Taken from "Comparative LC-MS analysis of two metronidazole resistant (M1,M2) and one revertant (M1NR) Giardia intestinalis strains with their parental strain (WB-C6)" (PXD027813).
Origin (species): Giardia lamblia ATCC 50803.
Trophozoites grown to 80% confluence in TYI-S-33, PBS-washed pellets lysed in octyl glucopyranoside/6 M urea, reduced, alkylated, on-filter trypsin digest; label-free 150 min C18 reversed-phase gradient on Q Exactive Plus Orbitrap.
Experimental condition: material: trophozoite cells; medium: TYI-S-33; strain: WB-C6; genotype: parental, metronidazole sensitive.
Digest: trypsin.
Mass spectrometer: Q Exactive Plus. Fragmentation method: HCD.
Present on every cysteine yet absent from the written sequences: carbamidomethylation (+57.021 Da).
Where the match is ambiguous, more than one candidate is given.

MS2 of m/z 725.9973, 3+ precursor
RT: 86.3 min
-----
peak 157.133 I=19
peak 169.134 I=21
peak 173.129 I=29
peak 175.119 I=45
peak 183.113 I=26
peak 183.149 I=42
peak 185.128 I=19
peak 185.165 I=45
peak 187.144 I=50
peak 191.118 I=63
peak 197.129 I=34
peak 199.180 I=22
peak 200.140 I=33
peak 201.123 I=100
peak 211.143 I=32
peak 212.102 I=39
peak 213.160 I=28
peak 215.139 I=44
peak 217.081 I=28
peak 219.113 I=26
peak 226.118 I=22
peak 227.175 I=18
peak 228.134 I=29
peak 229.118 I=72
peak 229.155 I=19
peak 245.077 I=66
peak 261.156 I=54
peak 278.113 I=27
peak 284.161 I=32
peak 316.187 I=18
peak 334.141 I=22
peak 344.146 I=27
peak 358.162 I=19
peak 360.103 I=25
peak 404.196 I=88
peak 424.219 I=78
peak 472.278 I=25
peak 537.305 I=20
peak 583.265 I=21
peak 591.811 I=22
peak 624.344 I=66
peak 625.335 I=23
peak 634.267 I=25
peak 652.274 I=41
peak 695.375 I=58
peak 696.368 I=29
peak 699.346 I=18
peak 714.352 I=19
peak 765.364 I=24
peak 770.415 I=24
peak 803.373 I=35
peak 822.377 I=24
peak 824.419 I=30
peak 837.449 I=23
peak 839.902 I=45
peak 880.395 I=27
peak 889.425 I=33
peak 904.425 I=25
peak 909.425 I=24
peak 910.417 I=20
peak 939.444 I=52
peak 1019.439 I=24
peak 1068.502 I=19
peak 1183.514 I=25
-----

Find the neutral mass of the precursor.
Applying (m/z − 1.00728) × 3 yields 2174.970 Da.

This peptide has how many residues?
Peptide length = 18 residues.

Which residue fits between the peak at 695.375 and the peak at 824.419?
Here the gap is 129.044, a match for glutamate (E) with its residue mass of 129.043.

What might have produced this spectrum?
  YNCTLIDLDEDEASIYNK, 0.99

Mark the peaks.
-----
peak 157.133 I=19 n/a
peak 169.134 I=21 n/a
peak 173.129 I=29 n/a
peak 175.119 I=45 n/a
peak 183.113 I=26 n/a
peak 183.149 I=42 n/a
peak 185.128 I=19 n/a
peak 185.165 I=45 n/a
peak 187.144 I=50 n/a
peak 191.118 I=63 n/a
peak 197.129 I=34 n/a
peak 199.180 I=22 n/a
peak 200.140 I=33 n/a
peak 201.123 I=100 n/a
peak 211.143 I=32 n/a
peak 212.102 I=39 n/a
peak 213.160 I=28 n/a
peak 215.139 I=44 n/a
peak 217.081 I=28 n/a
peak 219.113 I=26 n/a
peak 226.118 I=22 n/a
peak 227.175 I=18 n/a
peak 228.134 I=29 n/a
peak 229.118 I=72 n/a
peak 229.155 I=19 n/a
peak 245.077 I=66 n/a
peak 261.156 I=54 y2
peak 278.113 I=27 b2
peak 284.161 I=32 n/a
peak 316.187 I=18 n/a
peak 334.141 I=22 n/a
peak 344.146 I=27 DLD internal
peak 358.162 I=19 LDE internal
peak 360.103 I=25 DED internal
peak 404.196 I=88 y7-NH3(2+)
peak 424.219 I=78 y3
peak 472.278 I=25 n/a
peak 537.305 I=20 y4
peak 583.265 I=21 y10-H2O(2+)
peak 591.811 I=22 n/a
peak 624.344 I=66 y5
peak 625.335 I=23 n/a
peak 634.267 I=25 b5-H2O
peak 652.274 I=41 b5
peak 695.375 I=58 y6
peak 696.368 I=29 n/a
peak 699.346 I=18 n/a
peak 714.352 I=19 n/a
peak 765.364 I=24 b6
peak 770.415 I=24 n/a
peak 803.373 I=35 n/a
peak 822.377 I=24 n/a
peak 824.419 I=30 y7
peak 837.449 I=23 n/a
peak 839.902 I=45 n/a
peak 880.395 I=27 b7
peak 889.425 I=33 n/a
peak 904.425 I=25 n/a
peak 909.425 I=24 n/a
peak 910.417 I=20 n/a
peak 939.444 I=52 y8
peak 1019.439 I=24 n/a
peak 1068.502 I=19 y9
peak 1183.514 I=25 y10
-----

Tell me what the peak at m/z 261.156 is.
m/z 261.156 is identified as y2, representing the last 2 residues (NK), charge 1+.